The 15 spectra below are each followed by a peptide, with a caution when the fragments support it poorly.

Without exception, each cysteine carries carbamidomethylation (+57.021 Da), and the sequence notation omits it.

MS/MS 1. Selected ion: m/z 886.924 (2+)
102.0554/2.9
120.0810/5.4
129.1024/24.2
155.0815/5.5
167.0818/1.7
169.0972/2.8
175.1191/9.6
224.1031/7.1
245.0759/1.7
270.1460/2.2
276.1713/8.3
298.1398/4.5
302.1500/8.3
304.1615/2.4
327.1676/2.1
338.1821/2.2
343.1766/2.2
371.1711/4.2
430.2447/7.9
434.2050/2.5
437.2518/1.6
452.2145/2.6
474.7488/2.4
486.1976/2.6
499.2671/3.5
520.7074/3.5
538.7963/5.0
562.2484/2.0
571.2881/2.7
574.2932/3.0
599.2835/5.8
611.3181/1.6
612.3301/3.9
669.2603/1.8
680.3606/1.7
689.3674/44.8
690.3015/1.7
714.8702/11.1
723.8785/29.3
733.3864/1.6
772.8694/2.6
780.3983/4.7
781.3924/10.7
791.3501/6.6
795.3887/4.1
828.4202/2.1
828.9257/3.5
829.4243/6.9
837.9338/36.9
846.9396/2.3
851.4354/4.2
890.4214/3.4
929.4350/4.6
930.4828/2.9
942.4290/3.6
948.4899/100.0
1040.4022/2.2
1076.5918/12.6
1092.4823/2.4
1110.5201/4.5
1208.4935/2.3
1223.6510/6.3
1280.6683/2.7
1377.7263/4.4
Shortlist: unassigned
Observed mass: 1771.833 Da

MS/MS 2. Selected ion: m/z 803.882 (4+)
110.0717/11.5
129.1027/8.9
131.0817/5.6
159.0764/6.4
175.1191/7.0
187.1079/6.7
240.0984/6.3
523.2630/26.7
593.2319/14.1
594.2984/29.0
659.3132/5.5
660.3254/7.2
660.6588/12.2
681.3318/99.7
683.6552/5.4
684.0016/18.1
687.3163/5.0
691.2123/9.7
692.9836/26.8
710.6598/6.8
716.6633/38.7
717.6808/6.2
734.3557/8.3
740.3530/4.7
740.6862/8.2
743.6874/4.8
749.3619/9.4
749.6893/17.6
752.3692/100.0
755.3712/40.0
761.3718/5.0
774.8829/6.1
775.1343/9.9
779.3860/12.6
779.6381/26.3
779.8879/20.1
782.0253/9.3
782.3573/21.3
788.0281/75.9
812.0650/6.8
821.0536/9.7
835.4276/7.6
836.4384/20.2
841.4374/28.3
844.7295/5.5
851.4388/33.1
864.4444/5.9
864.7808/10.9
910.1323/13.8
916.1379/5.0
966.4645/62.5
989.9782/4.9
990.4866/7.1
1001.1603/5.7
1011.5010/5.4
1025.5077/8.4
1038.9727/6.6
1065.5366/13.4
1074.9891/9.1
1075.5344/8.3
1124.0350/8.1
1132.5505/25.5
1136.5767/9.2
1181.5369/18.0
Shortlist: none found
Observed mass: 3211.499 Da

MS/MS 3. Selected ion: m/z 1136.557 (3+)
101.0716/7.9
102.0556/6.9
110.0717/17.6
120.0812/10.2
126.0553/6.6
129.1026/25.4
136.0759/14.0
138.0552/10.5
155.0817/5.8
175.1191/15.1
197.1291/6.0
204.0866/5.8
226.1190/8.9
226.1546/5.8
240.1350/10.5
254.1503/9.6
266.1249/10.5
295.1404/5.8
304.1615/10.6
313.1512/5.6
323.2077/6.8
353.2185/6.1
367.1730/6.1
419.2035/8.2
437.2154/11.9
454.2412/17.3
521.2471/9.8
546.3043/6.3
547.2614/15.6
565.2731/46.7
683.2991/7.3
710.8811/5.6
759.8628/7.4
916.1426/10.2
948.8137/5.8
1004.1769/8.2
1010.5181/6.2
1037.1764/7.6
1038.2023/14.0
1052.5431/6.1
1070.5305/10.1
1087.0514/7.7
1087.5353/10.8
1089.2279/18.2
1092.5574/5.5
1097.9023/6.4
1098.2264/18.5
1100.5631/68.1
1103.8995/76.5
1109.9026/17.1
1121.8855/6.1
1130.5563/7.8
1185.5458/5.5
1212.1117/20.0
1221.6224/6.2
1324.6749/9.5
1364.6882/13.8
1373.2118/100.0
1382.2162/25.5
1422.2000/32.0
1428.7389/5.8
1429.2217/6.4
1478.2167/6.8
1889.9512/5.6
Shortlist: no confident match
Observed mass: 3406.649 Da

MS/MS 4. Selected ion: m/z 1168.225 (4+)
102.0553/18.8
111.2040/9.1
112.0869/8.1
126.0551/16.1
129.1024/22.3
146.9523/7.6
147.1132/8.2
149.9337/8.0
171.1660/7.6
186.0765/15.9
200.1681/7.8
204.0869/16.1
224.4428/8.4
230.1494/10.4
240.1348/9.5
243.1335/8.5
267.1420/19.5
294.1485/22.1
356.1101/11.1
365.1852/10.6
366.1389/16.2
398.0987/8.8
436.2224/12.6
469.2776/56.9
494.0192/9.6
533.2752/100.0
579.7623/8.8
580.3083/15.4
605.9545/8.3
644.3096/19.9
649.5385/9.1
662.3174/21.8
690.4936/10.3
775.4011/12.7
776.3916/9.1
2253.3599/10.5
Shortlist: no confident match
Observed mass: 4668.871 Da

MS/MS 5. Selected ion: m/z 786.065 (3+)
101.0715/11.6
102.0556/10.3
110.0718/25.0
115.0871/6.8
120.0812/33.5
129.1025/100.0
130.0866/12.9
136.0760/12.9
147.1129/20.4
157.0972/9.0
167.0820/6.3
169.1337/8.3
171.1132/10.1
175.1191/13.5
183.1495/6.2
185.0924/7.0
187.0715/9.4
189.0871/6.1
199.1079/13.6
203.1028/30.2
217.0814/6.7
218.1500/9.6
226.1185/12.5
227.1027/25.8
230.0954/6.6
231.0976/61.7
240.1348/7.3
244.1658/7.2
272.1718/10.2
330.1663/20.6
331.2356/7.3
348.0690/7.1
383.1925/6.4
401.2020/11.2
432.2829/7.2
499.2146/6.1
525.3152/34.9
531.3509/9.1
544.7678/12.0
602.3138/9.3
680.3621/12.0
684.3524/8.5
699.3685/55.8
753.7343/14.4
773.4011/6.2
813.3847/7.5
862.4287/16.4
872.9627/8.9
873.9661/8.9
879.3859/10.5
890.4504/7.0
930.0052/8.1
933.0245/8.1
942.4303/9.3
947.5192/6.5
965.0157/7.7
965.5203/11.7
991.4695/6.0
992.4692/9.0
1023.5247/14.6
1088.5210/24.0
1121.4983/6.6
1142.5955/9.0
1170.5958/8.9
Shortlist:
1. TEVALAKDM(ox)ES(ph)PTKLDVTLAK (likely, 65%)
2. TEVALAKDM(ox)ESPT(ph)KLDVTLAK (unlikely, 35%)
The peaks do not settle the modification site.
Organism: Homo sapiens | Observed mass: 2355.173 Da
Labelled peaks, taking the likeliest candidate: 102.06 imm(E), 129.10 y1-H2O, 130.09 y1-NH3, 147.11 y1, 203.10 a2, 218.15 y2, 231.10 b2, 330.17 b3, 331.24 y3, 383.19 b4-H2O, 401.20 b4, 432.28 y4, 531.35 y5, 773.40 y14-H3PO4^2+, 813.38 y14-H2O^2+, 872.96 y16-H3PO4^2+, 965.02 y18-H3PO4^2+, 965.52 y18-H3PO4^2+ isotope

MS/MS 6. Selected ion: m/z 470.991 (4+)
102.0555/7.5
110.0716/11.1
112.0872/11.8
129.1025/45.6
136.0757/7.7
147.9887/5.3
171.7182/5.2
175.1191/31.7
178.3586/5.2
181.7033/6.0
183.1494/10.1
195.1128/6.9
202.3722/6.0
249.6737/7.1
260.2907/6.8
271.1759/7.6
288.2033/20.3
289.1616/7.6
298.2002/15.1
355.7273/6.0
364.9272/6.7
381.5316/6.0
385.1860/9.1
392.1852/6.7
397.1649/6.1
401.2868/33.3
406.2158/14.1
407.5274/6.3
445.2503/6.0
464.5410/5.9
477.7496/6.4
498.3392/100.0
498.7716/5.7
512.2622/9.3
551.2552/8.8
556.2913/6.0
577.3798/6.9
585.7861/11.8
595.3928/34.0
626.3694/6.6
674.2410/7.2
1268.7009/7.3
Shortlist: none found
Observed mass: 1879.935 Da

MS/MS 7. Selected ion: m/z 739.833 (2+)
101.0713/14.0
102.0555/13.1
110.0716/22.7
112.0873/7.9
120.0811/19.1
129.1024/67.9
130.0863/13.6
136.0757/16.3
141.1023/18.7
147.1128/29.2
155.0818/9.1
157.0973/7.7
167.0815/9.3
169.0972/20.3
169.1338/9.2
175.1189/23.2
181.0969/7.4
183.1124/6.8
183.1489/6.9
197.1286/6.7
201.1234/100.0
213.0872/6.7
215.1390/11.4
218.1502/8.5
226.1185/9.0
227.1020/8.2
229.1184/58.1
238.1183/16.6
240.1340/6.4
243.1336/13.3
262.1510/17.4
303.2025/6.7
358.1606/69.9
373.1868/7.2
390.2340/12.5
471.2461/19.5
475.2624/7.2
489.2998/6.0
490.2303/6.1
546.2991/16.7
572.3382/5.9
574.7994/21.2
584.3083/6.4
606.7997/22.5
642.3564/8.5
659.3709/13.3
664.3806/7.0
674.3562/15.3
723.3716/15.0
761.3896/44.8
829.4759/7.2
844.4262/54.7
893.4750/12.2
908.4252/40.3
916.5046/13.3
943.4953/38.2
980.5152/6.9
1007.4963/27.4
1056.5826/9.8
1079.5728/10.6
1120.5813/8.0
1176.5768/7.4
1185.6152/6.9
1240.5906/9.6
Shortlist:
1. APS(ph)YSGLSM(ox)VSGVK (probable, 90%)
2. APSY(ph)SGLSM(ox)VSGVK (unlikely, 5%)
The peaks do not settle the modification site.
Bond coverage: 8 of 13 | Organism: Homo sapiens | Observed mass: 1477.651 Da
Labelled peaks, taking the likeliest candidate: 129.10 y1-H2O, 130.09 y1-NH3, 136.08 imm(Y), 141.10 a2, 147.11 y1, 169.10 b2, 238.12 b3-H3PO4, 303.20 y3, 390.23 y4, 489.30 y5, 572.34 y6-CH4SO, 606.80 y12-H3PO4^2+, 659.37 y7-CH4SO, 723.37 y7, 829.48 y9-CH4SO, 893.48 y9, 916.50 y10-CH4SO, 980.52 y10, 1079.57 y11-CH4SO

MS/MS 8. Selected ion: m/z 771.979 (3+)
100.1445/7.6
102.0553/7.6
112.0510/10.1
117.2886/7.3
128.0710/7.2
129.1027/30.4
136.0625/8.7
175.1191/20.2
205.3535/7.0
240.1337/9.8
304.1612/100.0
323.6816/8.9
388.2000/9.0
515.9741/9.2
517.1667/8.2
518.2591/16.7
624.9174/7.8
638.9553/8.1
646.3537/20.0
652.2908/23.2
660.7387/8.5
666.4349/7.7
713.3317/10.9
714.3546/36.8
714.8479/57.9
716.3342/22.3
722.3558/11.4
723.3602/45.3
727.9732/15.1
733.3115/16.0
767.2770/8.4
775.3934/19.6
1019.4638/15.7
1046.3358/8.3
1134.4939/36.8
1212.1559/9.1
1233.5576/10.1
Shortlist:
1. CTSHSET(ph)PTVDDEEKVDER (possible, 50%)
2. CTSHS(ph)ETPTVDDEEKVDER (unlikely, 20%)
3. CTS(ph)HSETPTVDDEEKVDER (unlikely, 15%)
4. CT(ph)SHSETPTVDDEEKVDER (unlikely, 10%)
The peaks do not settle the modification site.
Organism: Homo sapiens | Observed mass: 2312.915 Da
Labelled peaks, taking the likeliest candidate: 102.06 imm(E), 175.12 y1, 304.16 y2, 323.68 y5^2+, 388.20 y6^2+, 518.26 y4, 646.35 y5, 716.33 y12^2+, 775.39 y6, 1019.46 y8, 1134.49 y9, 1233.56 y10

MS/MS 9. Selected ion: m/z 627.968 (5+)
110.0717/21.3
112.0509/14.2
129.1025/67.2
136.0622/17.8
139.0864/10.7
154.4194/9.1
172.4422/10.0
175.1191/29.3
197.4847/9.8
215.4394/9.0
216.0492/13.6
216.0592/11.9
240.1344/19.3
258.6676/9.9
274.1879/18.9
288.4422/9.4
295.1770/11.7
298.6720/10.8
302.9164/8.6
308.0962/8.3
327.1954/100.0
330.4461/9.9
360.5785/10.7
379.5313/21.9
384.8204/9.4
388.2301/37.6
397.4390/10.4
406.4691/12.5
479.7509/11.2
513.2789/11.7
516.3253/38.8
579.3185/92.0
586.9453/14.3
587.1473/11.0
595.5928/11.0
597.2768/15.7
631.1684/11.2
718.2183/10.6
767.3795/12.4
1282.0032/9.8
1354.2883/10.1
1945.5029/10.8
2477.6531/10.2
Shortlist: not identified
Observed mass: 3134.804 Da

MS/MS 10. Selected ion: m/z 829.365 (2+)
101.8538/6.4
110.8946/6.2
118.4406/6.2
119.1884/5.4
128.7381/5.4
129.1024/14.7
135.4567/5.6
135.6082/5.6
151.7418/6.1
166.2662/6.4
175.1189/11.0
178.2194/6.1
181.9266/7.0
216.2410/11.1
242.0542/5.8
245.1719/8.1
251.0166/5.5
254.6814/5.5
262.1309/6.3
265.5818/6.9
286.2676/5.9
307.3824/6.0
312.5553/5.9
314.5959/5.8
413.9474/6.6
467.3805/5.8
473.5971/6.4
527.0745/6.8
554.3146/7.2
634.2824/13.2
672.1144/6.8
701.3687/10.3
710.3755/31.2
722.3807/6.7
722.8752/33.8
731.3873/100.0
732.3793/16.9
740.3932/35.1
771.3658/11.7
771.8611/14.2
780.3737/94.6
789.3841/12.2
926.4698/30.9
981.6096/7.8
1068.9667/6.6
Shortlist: unassigned
Observed mass: 1656.715 Da

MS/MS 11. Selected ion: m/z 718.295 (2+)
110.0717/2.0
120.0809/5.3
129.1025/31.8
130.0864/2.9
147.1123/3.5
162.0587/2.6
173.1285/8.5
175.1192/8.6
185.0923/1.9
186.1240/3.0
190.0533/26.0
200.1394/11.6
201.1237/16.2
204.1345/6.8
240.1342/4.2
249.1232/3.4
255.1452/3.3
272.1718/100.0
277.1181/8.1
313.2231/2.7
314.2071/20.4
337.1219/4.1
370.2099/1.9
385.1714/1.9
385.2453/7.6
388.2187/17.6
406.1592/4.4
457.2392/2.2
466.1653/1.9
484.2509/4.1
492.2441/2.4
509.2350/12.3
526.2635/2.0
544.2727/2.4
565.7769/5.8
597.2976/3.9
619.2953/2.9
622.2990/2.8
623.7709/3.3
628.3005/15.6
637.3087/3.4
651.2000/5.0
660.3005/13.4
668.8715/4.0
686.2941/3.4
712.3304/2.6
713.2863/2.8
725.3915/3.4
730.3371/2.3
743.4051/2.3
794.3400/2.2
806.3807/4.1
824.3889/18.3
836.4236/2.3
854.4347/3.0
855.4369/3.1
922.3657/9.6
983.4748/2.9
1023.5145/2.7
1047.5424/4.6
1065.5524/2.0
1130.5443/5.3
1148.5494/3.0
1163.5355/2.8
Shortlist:
1. (ac)-M(ox)FEEKASS(ph)PSGK (probable, 90%)
2. (ac)-M(ox)FEEKAS(ph)SPSGK (unlikely, 5%)
The peaks do not settle the modification site.
Bond coverage: 8 of 11 | Organism: Homo sapiens | Observed mass: 1434.575 Da
Labelled peaks, taking the likeliest candidate: 120.08 imm(F), 129.10 y1-H2O, 130.09 y1-NH3, 147.11 y1, 162.06 a1, 186.12 y2-H2O, 190.05 b1, 204.13 y2, 337.12 b2, 370.21 y4-H2O, 388.22 y4, 457.24 y5-H3PO4, 466.17 b3, 544.27 y6-H3PO4, 623.77 y11^2+, 686.29 parent-CH4SO^2+, 713.29 y7, 730.34 b6-CH4SO, 743.41 y8-H3PO4, 794.34 b6, 1148.55 y11-H3PO4

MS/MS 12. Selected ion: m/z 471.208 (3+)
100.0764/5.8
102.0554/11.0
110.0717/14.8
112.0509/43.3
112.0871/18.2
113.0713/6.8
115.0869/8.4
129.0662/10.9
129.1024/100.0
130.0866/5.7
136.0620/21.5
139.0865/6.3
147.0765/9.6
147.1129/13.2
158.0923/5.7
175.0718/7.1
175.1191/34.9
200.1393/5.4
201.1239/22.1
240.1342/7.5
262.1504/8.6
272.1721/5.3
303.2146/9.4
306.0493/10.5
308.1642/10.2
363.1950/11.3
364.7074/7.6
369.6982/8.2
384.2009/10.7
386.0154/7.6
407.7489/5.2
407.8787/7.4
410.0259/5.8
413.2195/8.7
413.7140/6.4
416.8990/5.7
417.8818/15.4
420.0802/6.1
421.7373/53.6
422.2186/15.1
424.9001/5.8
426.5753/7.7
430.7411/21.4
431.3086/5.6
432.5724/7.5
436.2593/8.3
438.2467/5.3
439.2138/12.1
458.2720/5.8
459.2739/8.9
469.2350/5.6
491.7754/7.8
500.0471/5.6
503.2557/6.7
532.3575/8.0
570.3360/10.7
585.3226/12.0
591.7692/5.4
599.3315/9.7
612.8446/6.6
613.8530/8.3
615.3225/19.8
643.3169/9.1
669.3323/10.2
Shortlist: none found
Observed mass: 1410.602 Da

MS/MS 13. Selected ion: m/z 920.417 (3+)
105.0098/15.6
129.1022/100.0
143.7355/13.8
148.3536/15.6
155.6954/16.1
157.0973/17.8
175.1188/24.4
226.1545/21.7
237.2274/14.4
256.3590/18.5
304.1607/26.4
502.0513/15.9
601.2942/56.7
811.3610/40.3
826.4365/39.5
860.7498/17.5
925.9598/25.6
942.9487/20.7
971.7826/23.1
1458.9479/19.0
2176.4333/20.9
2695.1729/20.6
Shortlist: unknown
Observed mass: 2758.229 Da

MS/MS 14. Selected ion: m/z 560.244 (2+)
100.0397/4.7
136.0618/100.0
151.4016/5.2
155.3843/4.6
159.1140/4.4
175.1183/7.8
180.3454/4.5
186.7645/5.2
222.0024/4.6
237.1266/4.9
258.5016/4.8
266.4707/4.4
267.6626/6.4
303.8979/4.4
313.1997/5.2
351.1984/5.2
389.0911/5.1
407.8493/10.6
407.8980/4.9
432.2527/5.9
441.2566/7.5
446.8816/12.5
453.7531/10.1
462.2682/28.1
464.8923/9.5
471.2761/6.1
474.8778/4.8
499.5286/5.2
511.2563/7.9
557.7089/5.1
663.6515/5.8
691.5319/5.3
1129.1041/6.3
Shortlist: unknown
Observed mass: 1118.473 Da

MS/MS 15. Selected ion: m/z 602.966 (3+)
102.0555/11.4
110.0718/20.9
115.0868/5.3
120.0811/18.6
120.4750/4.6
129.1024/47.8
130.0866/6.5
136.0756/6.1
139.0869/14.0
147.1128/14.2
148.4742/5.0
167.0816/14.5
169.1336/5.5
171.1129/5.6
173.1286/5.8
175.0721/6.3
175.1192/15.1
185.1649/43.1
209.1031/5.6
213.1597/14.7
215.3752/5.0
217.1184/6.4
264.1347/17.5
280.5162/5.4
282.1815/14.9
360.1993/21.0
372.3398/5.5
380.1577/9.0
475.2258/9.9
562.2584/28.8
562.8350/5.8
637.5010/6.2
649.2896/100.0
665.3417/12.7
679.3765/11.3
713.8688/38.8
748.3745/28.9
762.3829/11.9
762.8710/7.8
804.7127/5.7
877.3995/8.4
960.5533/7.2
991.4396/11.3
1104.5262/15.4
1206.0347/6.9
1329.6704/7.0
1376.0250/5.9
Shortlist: not identified
Observed mass: 1805.876 Da

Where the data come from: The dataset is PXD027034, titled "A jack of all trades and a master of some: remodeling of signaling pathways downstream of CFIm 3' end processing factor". The biological source of the sample is Homo sapiens. MS/MS acquired on Q Exactive HF.